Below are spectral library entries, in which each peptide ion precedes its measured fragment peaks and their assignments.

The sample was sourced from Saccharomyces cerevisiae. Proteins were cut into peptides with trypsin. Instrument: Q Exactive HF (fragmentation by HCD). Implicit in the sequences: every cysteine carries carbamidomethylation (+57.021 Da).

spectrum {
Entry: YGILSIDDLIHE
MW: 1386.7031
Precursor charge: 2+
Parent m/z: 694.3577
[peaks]
110.072 [28%] "H immonium"
120.081 [20%]
129.102 [5%]
136.076 [46%] "Y immonium"
143.118 [7%] "internal GI-CO"
159.092 [4%]
171.113 [5%] "internal GI"
173.129 [8%] "internal LS-CO"
183.149 [11%]
193.097 [6%] "a2+"
197.128 [3%]
199.181 [11%] "internal IL-CO"
201.123 [16%] "internal LS"
211.144 [12%]
221.092 [46%] "b2+"
227.176 [6%] "internal IL"
229.118 [7%] "internal ID"
233.165 [6%]
235.108 [4%]
249.159 [7%]
251.150 [8%] "internal IH"
261.160 [5%]
263.102 [4%]
267.109 [10%] "y2-H2O+"
277.156 [4%]
280.166 [4%]
284.161 [5%]
284.197 [4%] "internal GIL"
285.119 [100%] "y2+"
289.155 [10%]
296.197 [4%]
298.175 [4%]
306.181 [6%] "a3+"
334.176 [42%] "b3+"
344.145 [12%] "internal IDD"
359.155 [4%]
378.130 [10%]
379.133 [12%]
398.204 [16%] "y3+"
403.198 [9%]
413.164 [6%]
419.267 [4%]
429.238 [4%] "internal LSID"
431.177 [8%] "internal SIDD"
433.246 [4%]
434.248 [6%]
457.230 [7%] "internal IDDL"
511.288 [6%] "y4+"
516.270 [7%]
526.250 [13%]
544.262 [12%]
594.290 [4%]
626.315 [8%] "y5+"
639.336 [7%]
657.345 [7%]
741.342 [12%] "y6+"
794.406 [7%]
816.457 [4%]
854.426 [10%] "y7+"
907.491 [3%]
915.529 [4%]
923.446 [3%] "y8-H2O+"
941.458 [30%] "y8+"
1054.542 [18%] "y9+"
}
Conf.: 0.99

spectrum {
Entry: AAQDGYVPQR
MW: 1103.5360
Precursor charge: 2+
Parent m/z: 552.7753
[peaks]
101.071 [35%] "Q immonium"
102.055 [10%]
104.053 [7%]
110.072 [83%]
115.087 [19%] "a2+"
120.081 [62%]
129.066 [8%]
129.102 [100%]
130.087 [22%]
131.081 [15%]
131.118 [9%]
136.076 [36%] "Y immonium"
143.082 [20%] "b2+"
147.113 [25%]
156.077 [8%]
159.078 [9%]
159.113 [46%]
169.134 [6%]
171.113 [5%]
173.129 [10%]
175.119 [35%] "y1+"
187.108 [20%]
195.088 [5%]
197.129 [8%]
200.102 [6%]
201.123 [5%]
217.081 [7%]
225.050 [7%]
226.118 [21%]
227.066 [7%]
239.115 [5%]
240.136 [6%]
242.151 [7%]
244.093 [16%]
244.130 [5%]
245.075 [6%]
252.110 [5%]
253.093 [6%]
261.156 [5%]
271.140 [5%] "b3+"
283.140 [6%]
318.178 [10%]
336.119 [5%] "internal DGY"
383.204 [16%] "y3-NH3+"
400.230 [67%] "y3+"
419.151 [7%]
447.149 [6%]
472.733 [20%] "y8-H2O++"
496.235 [5%]
499.300 [19%] "y4+"
520.257 [8%]
543.286 [6%]
632.320 [13%]
633.322 [21%]
634.312 [5%]
635.277 [10%]
662.365 [11%] "y5+"
719.384 [37%] "y6+"
746.292 [5%]
782.354 [7%]
834.412 [34%] "y7+"
862.400 [8%]
945.448 [9%] "y8-NH3+"
962.474 [5%] "y8+"
}
Conf.: 0.99

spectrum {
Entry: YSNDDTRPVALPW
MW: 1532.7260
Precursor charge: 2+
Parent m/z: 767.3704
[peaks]
136.076 [11%] "Y immonium"
169.134 [3%] "internal PV-CO"
173.128 [1%]
188.071 [3%]
197.129 [2%] "internal PV"
205.097 [11%] "y1+"
211.144 [1%] "internal LP"
223.108 [4%] "a2+"
251.103 [2%] "b2+"
256.145 [1%]
268.166 [2%] "internal PVA"
302.150 [100%] "y2+"
415.234 [3%] "y3+"
510.742 [1%]
524.738 [1%] "b9++"
525.314 [2%]
560.255 [2%] "b10++"
610.404 [5%]
638.398 [5%]
725.428 [1%]
753.432 [1%]
852.347 [4%] "b7+"
939.540 [3%] "y8+"
954.511 [1%]
956.438 [2%]
982.497 [2%]
1020.478 [2%] "a9+"
1048.474 [2%] "b9+"
1054.571 [2%] "y9+"
1069.528 [2%]
1091.508 [6%] "a10+"
1102.485 [1%] "b10-NH3+"
1119.507 [15%] "b10+"
1136.542 [2%]
1169.604 [2%] "y10+"
1186.591 [2%]
1187.562 [2%]
1188.594 [1%]
1204.596 [39%] "a11+"
1214.582 [1%] "b11-H2O+"
1215.572 [2%] "b11-NH3+"
1232.591 [35%] "b11+"
1283.645 [3%] "y11+"
1370.678 [2%] "y12+"
}
Conf.: 0.99